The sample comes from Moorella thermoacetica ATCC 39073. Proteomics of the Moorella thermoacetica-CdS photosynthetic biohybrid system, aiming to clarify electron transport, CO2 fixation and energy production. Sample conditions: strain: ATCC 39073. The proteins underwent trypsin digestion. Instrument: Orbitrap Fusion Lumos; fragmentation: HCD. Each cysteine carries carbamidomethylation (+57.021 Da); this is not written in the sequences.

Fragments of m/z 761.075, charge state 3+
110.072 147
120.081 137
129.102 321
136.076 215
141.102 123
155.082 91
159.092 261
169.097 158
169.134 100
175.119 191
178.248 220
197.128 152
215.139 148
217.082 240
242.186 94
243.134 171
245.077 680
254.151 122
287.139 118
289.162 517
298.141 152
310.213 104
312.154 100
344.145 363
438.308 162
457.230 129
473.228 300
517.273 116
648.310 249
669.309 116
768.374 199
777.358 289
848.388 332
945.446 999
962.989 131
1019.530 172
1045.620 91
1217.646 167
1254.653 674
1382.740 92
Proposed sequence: DEVLETVIKPVIPAEMLDNR, probability 0.99
Elemental formula: C100H169N25O33S; Monoisotopic mass: 2280.2035 Da; Bonds covered: 12 of 19
Peak annotations: 945.446 is y8, 245.077 is b2, 1254.653 is y11, 289.162 is y2, 344.145 is b3, 848.388 is y7, 473.228 is y8^2+, 777.358 is y6, 648.310 is y5, 217.082 is a2, 768.374 is b7-18, 175.119 is y1, 243.134 is LE internal, 438.308 is VIKP internal, 169.097 is PA internal, 298.141 is PAE internal, 197.128 is PV internal, 215.139 is LE-28 internal, 457.230 is b4, 141.102 is PA-28 internal, 669.309 is b6-18, 517.273 is y4, 310.213 is PVI internal, 169.134 is PV-28 internal, 242.186 is IK internal, 1382.740 is y12